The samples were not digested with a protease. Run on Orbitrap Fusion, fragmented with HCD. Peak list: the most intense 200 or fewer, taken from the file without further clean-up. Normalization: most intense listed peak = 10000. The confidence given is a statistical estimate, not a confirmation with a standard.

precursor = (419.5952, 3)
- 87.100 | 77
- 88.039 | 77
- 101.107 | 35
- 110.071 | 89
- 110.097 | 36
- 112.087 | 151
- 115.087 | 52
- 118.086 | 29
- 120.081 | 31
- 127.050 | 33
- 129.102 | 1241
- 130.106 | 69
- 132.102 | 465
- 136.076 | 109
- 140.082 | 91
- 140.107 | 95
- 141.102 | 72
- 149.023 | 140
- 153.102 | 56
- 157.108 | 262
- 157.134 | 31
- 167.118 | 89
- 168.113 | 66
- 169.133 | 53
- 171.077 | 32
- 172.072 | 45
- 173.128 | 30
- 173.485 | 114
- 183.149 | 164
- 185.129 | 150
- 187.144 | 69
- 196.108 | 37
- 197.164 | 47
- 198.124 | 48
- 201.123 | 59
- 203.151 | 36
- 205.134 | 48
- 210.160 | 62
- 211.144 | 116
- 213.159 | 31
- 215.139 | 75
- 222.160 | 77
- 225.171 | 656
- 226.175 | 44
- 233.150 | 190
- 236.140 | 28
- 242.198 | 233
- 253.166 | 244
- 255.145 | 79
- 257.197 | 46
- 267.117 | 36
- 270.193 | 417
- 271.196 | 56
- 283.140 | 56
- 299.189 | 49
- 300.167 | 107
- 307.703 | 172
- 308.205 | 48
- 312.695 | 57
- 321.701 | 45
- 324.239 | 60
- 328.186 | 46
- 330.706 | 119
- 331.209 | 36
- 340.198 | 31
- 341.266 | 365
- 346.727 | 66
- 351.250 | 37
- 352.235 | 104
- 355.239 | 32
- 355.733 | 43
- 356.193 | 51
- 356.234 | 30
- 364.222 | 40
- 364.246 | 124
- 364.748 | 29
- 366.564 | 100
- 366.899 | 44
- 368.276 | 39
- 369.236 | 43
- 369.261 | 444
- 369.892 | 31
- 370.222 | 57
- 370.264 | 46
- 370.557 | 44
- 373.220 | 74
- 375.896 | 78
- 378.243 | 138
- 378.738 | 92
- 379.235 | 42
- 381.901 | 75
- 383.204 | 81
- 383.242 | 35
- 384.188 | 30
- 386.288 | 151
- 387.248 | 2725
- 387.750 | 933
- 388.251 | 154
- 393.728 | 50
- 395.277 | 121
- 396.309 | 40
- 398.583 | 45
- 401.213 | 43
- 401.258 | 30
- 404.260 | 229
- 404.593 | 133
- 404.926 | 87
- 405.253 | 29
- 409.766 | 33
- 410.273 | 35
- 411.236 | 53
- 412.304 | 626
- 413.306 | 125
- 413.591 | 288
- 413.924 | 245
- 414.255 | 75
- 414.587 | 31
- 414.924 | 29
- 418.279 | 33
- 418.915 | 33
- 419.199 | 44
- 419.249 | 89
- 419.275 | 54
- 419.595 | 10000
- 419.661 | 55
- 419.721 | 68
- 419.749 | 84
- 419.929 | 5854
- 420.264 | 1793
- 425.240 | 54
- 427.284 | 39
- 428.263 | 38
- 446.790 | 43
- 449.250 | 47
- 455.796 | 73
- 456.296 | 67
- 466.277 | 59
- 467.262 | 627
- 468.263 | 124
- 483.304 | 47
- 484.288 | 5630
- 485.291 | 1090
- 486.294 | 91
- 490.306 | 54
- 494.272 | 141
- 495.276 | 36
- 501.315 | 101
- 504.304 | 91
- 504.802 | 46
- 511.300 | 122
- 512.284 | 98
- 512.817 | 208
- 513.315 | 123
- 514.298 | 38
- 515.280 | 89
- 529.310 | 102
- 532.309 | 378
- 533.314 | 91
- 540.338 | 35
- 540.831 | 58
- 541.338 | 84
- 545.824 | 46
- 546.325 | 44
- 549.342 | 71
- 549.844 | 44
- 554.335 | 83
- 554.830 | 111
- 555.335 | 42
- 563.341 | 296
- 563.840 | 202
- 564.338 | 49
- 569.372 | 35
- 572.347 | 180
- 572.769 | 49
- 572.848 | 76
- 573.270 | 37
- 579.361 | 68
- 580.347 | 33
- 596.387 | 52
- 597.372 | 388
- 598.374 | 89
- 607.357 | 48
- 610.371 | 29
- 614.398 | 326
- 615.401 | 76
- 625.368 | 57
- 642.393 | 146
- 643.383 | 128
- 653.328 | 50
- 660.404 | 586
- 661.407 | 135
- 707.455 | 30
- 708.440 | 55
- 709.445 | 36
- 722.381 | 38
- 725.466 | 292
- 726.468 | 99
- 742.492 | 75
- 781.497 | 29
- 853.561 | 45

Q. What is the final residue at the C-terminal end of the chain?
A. Leucine or isoleucine, i.e. L/I.

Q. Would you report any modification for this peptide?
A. Modifications to report: none.

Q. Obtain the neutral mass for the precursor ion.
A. Take the m/z, subtract 1.00728, multiply what remains by 3, and you get 1255.764 Da.

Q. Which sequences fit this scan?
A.
1) RLVDIKKGNTL 0.99

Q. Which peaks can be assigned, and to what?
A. y1 = 132.102 | y2 = 233.150 | y5 = 532.309 | y6 = 660.404 | y6 2+ = 330.706 | y7 2+ = 387.248 | b2 = 270.193 | b3 = 369.261 | b4 = 484.288 | b5 = 597.372 | b5 2+ = 299.189 | b6 = 725.466 | b7 = 853.561 | b7 2+ = 427.284 | b8 2+ = 455.796 | b9 2+ = 512.817 | b10 2+ = 563.341 | y2-H2O = 215.139 | y5-H2O = 514.298 | y5-NH3 = 515.280 | y6-H2O = 642.393 | y6-NH3 = 643.383 | y6-H2O 2+ = 321.701 | y7-H2O 2+ = 378.243 | y7-NH3 2+ = 378.738 | b2-NH3 = 253.166 | b3-H2O = 351.250 | b3-NH3 = 352.235 | b4-H2O = 466.277 | b4-NH3 = 467.262 | b5-H2O = 579.361 | b5-NH3 = 580.347 | b6-H2O = 707.455 | b6-NH3 = 708.440 | b8-H2O 2+ = 446.790 | b9-NH3 2+ = 504.304 | b10-H2O 2+ = 554.335 | b10-NH3 2+ = 554.830 | a2 = 242.198 | a3 = 341.266 | a4 = 456.296 | p-H2O 3+ = 413.591 | p 3+ = 419.595 | int(GN) = 172.072 | int(LV) = 213.159 | int(KK) = 257.197 | int(KGN) = 300.167 | int(LVD) = 328.186 | int(KGNT) = 401.213 | int(KKGN) = 428.263 | immonium D = 88.039 | immonium K = 101.107 | immonium R-NH3 = 112.087 | b2 isotope = 271.196 | y6 2+ isotope = 331.209 | b3 isotope = 370.264 | y7 2+ isotope = 387.750 | y7 2+ 2nd isotope = 388.251 | p-H2O 3+ isotope = 413.924 | p-H2O 3+ 2nd isotope = 414.255 | p-H2O 3+ 3rd isotope = 414.587 | b4-NH3 isotope = 468.263 | b4 isotope = 485.291 | b4 2nd isotope = 486.294 | b9-NH3 2+ isotope = 504.802 | b9 2+ isotope = 513.315 | y5 isotope = 533.314 | b10-NH3 2+ isotope = 555.335 | b10 2+ isotope = 563.840 | b10 2+ 2nd isotope = 564.338 | b5 isotope = 598.374 | y6 isotope = 661.407 | b6-NH3 isotope = 709.445 | b6 isotope = 726.468

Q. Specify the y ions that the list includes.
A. y1, y2, y5, y6 and y7.